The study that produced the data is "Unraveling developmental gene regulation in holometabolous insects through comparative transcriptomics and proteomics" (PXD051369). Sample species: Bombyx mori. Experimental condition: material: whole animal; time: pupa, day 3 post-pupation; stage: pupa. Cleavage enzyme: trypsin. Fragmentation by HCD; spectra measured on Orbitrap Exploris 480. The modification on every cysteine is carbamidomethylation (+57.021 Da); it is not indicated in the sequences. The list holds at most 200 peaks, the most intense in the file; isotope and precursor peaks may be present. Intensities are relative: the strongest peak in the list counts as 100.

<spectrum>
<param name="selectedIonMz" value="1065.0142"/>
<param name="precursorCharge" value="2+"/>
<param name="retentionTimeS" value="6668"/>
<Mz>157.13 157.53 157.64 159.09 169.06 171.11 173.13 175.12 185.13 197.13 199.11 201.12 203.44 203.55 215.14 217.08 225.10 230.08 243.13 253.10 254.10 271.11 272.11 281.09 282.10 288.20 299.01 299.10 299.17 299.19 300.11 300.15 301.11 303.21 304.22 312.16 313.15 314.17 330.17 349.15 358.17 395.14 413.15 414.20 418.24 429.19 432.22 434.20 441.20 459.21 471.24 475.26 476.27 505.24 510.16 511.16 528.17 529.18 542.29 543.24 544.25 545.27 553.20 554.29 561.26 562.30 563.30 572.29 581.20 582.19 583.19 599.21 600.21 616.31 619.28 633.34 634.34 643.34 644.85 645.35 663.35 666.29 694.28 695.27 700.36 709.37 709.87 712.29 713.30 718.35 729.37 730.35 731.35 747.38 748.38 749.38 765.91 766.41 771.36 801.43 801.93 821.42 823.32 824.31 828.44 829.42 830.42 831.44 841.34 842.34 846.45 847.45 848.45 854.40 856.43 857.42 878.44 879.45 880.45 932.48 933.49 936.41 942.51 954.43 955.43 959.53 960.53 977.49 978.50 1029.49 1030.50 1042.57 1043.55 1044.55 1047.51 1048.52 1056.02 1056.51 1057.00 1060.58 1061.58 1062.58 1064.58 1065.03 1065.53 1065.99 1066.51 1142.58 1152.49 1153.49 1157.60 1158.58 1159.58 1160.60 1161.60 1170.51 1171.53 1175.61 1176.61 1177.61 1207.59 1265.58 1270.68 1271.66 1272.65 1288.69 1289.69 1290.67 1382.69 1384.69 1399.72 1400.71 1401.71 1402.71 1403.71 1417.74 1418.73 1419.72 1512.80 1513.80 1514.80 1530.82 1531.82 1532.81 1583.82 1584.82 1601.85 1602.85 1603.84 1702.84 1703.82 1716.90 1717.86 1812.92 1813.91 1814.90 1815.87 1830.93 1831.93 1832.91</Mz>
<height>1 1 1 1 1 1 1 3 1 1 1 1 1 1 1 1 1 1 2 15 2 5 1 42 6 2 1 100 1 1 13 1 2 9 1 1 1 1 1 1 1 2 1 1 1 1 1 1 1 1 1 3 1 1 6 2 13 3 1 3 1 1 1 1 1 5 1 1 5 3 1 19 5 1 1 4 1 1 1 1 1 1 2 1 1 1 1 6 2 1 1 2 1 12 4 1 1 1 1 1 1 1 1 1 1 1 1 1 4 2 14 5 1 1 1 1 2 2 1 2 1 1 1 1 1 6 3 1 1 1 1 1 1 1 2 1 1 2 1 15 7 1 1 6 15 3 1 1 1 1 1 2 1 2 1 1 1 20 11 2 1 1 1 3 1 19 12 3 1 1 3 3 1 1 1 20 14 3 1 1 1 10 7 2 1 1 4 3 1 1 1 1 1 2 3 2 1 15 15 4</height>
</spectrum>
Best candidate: EFNDALELDTIVNASGDRK + a sodium ion in place of a proton (+21.982 Da) (site open)
Conf.: 90%
Protein: 30K protein 7 (693043, H9B440)
Taxon: Bombyx mori
Ion assignments: int(AL-CO) = 157.13; int(AL) = 185.13; int(TI-H2O) = 197.13; int(TI) = 215.14; int(DT) = 217.08; int(ND) = 230.08; int(LE) = 243.13; a2+ = 271.11; a2+ 13C = 272.11; b2-H2O+ = 281.09; b2-H2O+ 13C = 282.10; b2+ = 299.10; b2+ 13C = 300.11; int(NDA) = 301.11; y2+ = 303.21; y2+ 13C = 304.22; int(LDT-H2O) = 312.16; int(ALE) = 314.17; int(LDT) = 330.17; int(ELD) = 358.17; b3-H2O+ = 395.14; b3+ = 413.15; int(NDAL) = 414.20; y3+ = 418.24; int(ELDT) = 459.21; int(LELD) = 471.24; y4+ = 475.26; y4+ 13C = 476.27; b4-H2O+ = 510.16; b4+ = 528.17; b4+ 13C = 529.18; y5-NH3+ = 545.27; y5+ = 562.30; y5+ 13C = 563.30; b5-H2O+ = 581.20; b5+ = 599.21; b5+ 13C = 600.21; y6-NH3+ = 616.31; y6+ = 633.34; y6+ 13C = 634.34; y12++ = 644.85; y12++ 13C = 645.35; b6-H2O+ = 694.28; b6-NH3+ = 695.27; y13-H2O++ = 700.36; y13++ = 709.37; y13++ 13C = 709.87; b6+ = 712.29; b6+ 13C = 713.30; y7-H2O+ = 729.37; y7-NH3+ = 730.35; y7-NH3+ 13C = 731.35; y7+ = 747.38; y7+ 13C = 748.38; y7+ 13C2 = 749.38; y14++ = 765.91; y14++ 13C = 766.41; y15++ = 801.43; y15++ 13C = 801.93; b7-NH3+ = 824.31; y8-H2O+ = 828.44; y8-NH3+ = 829.42; y8-NH3+ 13C = 830.42; b7+ = 841.34; b7+ 13C = 842.34; y8+ = 846.45; y8+ 13C = 847.45; y8+ 13C2 = 848.45; b8-H2O+ = 936.41; y9-NH3+ = 942.51; b8+ = 954.43; b8+ 13C = 955.43; y9+ = 959.53; y9+ 13C = 960.53; y10-H2O+ = 1042.57; y10-NH3+ = 1043.55; precursor-H2O++ = 1056.02; precursor-NH3++ = 1056.51; precursor-NH3++ 13C = 1057.00; y10+ = 1060.58; y10+ 13C = 1061.58; y10+ 13C2 = 1062.58; b10-H2O+ = 1152.49; b10-H2O+ 13C = 1153.49; y11-H2O+ = 1157.60; y11-NH3+ = 1158.58; y11-NH3+ 13C = 1159.58; b10+ = 1170.51; y11+ = 1175.61; y11+ 13C = 1176.61; y11+ 13C2 = 1177.61; b11-H2O+ = 1265.58; y12-H2O+ = 1270.68; y12-NH3+ = 1271.66; y12+ = 1288.69; y12+ 13C = 1289.69; y13-H2O+ = 1399.72; y13-H2O+ 13C = 1400.71; y13+ = 1417.74; y13+ 13C = 1418.73; y14-H2O+ = 1512.80; y14-NH3+ = 1513.80; y14-NH3+ 13C = 1514.80; y14+ = 1530.82; y14+ 13C = 1531.82; y14+ 13C2 = 1532.81; y15-NH3+ = 1584.82; y15+ = 1601.85; y15+ 13C = 1602.85; y15+ 13C2 = 1603.84; y16+ = 1716.90; y17-H2O+ = 1812.92; y17-NH3+ = 1813.91; y17+ = 1830.93; y17+ 13C = 1831.93